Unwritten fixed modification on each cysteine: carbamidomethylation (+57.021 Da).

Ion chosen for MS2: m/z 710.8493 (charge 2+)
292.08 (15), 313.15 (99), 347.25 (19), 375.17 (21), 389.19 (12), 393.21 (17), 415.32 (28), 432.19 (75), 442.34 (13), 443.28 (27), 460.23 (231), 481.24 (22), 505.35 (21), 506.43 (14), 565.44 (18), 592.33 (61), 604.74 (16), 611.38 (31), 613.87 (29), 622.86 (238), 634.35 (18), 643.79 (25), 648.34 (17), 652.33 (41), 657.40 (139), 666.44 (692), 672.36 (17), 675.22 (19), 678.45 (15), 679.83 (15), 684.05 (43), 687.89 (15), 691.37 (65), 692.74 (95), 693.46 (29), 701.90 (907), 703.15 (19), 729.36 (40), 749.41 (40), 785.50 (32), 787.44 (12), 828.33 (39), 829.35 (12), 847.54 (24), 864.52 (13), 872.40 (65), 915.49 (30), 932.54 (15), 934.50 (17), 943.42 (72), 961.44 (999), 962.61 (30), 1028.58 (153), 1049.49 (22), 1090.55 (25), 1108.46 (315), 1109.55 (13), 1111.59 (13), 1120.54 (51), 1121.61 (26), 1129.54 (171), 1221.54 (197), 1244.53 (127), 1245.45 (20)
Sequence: AQLFPDDKLTDSA
Probability correct: 99%
Modified residues: none
Elemental formula: C62H97N15O23
Theoretical neutral mass: 1419.6882 Da
Bond coverage: 8 of 12
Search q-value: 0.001
Source protein: Reflectin-like protein B1 (D3UA45)
Residues: 248-260
Neutral mass: 1419.684 Da
Peaks accounted for: 292.08 = y3 | 313.15 = b3 | 432.19 = a4 | 443.28 = b4-NH3 | 460.23 = b4 | 481.24 = y9(2+) | 611.38 = y11(2+) | 622.86 = b11(2+) | 657.40 = b12-H2O(2+) | 666.44 = b12(2+) or y12-H2O(2+) | 701.90 = parent-H2O(2+) | 749.41 = y7 | 915.49 = b8 | 943.42 = y9-H2O | 961.44 = y9 | 962.61 = y9 13C | 1028.58 = b9 | 1090.55 = y10-H2O | 1108.46 = y10 | 1109.55 = y10 13C | 1129.54 = b10 | 1221.54 = y11 | 1244.53 = b11 | 1245.45 = b11 13C

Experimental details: Sample organism: Doryteuthis pealeii. The sample: extract: SDS-PAGE in-gel tryptic digest. The peptides come from proteins digested with trypsin. How were the spectra acquired? On LTQ Orbitrap, using CID. The fragment scans are low resolution (about ±0.5 m/z).